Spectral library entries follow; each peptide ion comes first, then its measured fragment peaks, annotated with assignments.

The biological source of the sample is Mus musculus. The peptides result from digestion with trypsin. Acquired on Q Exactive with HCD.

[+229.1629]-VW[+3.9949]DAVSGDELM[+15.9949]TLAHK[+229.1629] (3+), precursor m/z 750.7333
102.055	6	immonium E
110.072	33	immonium H
136.076	3	?
145.061	6	internal SG
156.077	5	?
173.056	5	internal GD
174.055	3	?
176.159	3	?
180.102	4	?
185.092	4	?
186.153	3	?
187.144	5	internal TL-CO
188.160	6	?
192.077	3	?
197.128	5	internal TL-H2O
209.103	7	internal AH
215.139	5	internal TL
230.170	86	whole tag
231.080	6	internal M[+15.9949]T-H2O
245.077	11	internal DE
248.181	4	?
249.089	4	internal M[+15.9949]T
257.171	36	y2^2
260.088	17	internal SGD
280.165	5	?
292.689	12	y3^2
301.243	11	a1
302.098	4	internal GDE
323.234	5	?
329.238	15	b1
344.164	4	?
346.265	13	?
349.231	4	y4^2
371.120	3	?
376.275	100	y1
379.723	4	?
386.259	4	?
388.728	3	?
389.130	8	internal SGDE
399.755	4	y5^2
441.272	4	?
446.241	3	?
495.323	6	y2-H2O
513.335	76	y2
519.313	8	b2
523.261	3	?
532.266	3	?
560.360	7	?
584.371	57	y3
587.782	4	?
596.787	4	?
634.339	45	b3
697.456	14	y4
705.376	33	b4
776.450	5	a5
798.503	14	y5
804.445	42	b5
873.460	3	b6-H2O
881.539	13	y6-CH4SO
891.476	10	b6
948.495	5	b7
1063.525	18	b8
1192.569	20	b9
1305.652	5	b10
Estimated confidence: good, 90%

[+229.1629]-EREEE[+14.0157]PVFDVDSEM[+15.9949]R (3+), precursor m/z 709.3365
100.087	3	?
102.055	4	immonium E
112.087	6	immonium R-NH3
115.087	4	?
116.071	16	?
120.081	23	immonium F
158.092	12	y1-NH3
169.134	17	internal PV-CO
175.119	23	y1
187.108	5	internal DV-CO
197.129	8	internal PV
215.103	5	internal DV
217.082	3	internal SE
230.170	13	whole tag
235.108	3	internal FD-CO
241.129	7	?
258.156	60	y2-CH4SO
258.662	3	?
263.103	7	internal FD
308.684	13	?
322.154	5	y2
322.682	9	b3^2
359.212	4	b1
373.206	39	?
387.203	50	b4^2
435.730	4	?
444.735	18	?
458.281	7	?
458.733	23	b5^2
473.291	5	?
474.231	50	y4-CH4SO
498.287	5	b2-NH3
498.746	3	b6-NH3^2
507.259	46	b6^2
538.230	6	y4
542.795	22	?
556.793	19	b7^2
557.294	20	b7^2 M+1
589.258	14	y5-CH4SO
616.330	6	?
627.329	7	b3-NH3
630.327	6	b8^2
639.335	3	?
659.658	4	?
687.840	47	b9^2
688.002	13	prec-CH4SO^3
688.338	100	?
728.377	3	?
745.404	5	a4
756.373	18	b4-NH3
773.398	12	b4
794.888	16	b11^2
803.352	15	y7-CH4SO
829.397	4	b12-H2O^2
829.901	5	b12-H2O^2 M+1
838.906	4	?
888.460	4	a5
899.431	15	b5-NH3
916.457	9	b5
950.423	22	y8-CH4SO
1084.585	7	a7
1112.581	6	b7
1146.545	8	y10-CH4SO
1374.665	4	b9
Estimated confidence: good, 90%

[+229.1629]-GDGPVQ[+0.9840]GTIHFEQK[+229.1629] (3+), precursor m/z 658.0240
102.055	4	immonium E
110.072	100	immonium H
120.081	4	immonium F
166.061	2	?
169.061	4	?
175.119	4	?
184.097	5	?
188.159	3	?
204.134	2	?
223.155	2	internal IH-CO
230.170	39	whole tag
247.129	5	?
248.180	3	?
251.150	5	internal IH
252.098	2	?
257.139	7	internal HF-CO
278.650	7	?
285.134	9	internal HF
304.150	7	?
315.259	3	?
317.218	3	?
343.254	6	?
376.275	24	y1
392.705	2	?
396.167	4	?
402.218	20	b2
417.234	3	?
428.232	3	?
428.749	3	?
436.745	9	?
450.742	14	y5-NH3^2
459.241	12	b3
459.757	4	?
462.733	2	?
486.325	3	y2-H2O
487.307	6	y2-NH3
504.334	17	y2
506.316	5	?
516.306	2	?
520.255	3	?
556.292	3	b4
608.849	3	?
611.327	3	?
615.366	7	y3-H2O
627.367	9	a5
633.376	23	y3
635.358	13	?
652.385	4	?
655.361	17	b5
735.422	5	?
763.418	35	y4-NH3
780.445	29	y4
784.404	11	b6
841.424	9	b7
872.484	4	?
898.444	5	?
900.478	7	y5-NH3
914.477	6	a8
917.504	7	y5
924.462	13	b8-H2O
942.472	18	b8
1027.561	4	a9
1037.548	4	b9-H2O
1055.556	9	b9
Estimated confidence: firm, 99%

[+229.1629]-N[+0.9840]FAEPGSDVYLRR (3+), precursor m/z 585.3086
102.056	15	immonium E
110.072	7	?
112.087	13	immonium R-NH3
115.087	6	?
116.071	7	?
120.081	17	immonium F
136.076	18	immonium Y
155.082	13	internal PG
157.109	6	y1-H2O
158.093	9	y1-NH3
175.119	87	y1
184.170	15	?
186.153	5	?
188.160	5	?
191.118	8	internal FA-CO
202.108	7	?
211.144	7	?
215.139	10	?
219.113	8	internal FA
230.171	41	whole tag
235.144	8	internal VY-CO
242.114	6	internal PGS
243.134	5	?
248.181	21	?
259.140	5	?
263.140	5	internal VY
273.213	23	?
284.186	15	?
288.203	6	?
304.188	5	y4^2
310.213	6	?
331.219	9	y2
339.130	6	?
345.197	100	b1
353.722	42	y5^2
357.141	17	internal PGSD
359.214	16	?
376.277	5	?
427.278	11	y3-NH3
444.303	6	y3
472.298	9	?
492.266	28	b2
523.277	6	y9-NH3^2
531.789	30	y9^2
535.309	9	a3
547.337	5	?
550.336	7	?
563.303	32	b3
587.324	65	?
590.342	15	y4-NH3
664.352	14	a4
684.377	6	?
689.410	6	y5-NH3
692.346	35	b4
705.362	10	y12^2
705.864	13	y12^2 M+1
706.436	5	y5
797.462	7	?
888.456	7	?
905.485	5	?
906.474	8	?
948.493	6	y8-NH3
1045.545	6	y9-NH3
1048.478	5	b8
Estimated confidence: firm, 99%